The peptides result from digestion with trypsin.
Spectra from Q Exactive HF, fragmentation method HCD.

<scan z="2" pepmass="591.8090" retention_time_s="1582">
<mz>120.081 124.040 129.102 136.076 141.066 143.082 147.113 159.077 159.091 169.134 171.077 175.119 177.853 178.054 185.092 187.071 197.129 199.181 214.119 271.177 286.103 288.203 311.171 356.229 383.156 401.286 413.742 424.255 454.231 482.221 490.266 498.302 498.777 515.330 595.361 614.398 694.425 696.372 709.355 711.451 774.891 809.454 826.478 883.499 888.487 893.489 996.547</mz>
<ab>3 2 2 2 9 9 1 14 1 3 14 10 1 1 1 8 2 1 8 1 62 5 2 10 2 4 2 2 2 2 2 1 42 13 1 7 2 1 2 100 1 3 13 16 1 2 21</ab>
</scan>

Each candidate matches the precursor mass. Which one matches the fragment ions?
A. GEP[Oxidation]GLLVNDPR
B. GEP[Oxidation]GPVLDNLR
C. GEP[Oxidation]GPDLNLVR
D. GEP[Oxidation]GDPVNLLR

Answer: D

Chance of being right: 90%
Annotated peaks: internal P[Oxidation]G-CO (143.08), a(2) (159.08), internal PV-CO (169.13), internal P[Oxidation]G (171.08), y(1) (175.12), b(2) (187.07), internal PV (197.13), internal VN (214.12), y(2)-NH3 (271.18), internal P[Oxidation]GD (286.10), y(2) (288.20), internal PVN (311.17), y(6)^2 (356.23), internal P[Oxidation]GDP (383.16), y(3) (401.29), y(7)^2 (413.74), internal PVNL (424.26), internal P[Oxidation]GDPV (482.22), y(9)-NH3^2 (490.27), y(4)-NH3 (498.30), y(9)^2 (498.78), y(4) (515.33), y(5) (614.40), y(6)-NH3 (694.43), y(6) (711.45), y(7)-NH3 (809.45), y(7) (826.48), y(8) (883.50), y(9) (996.55)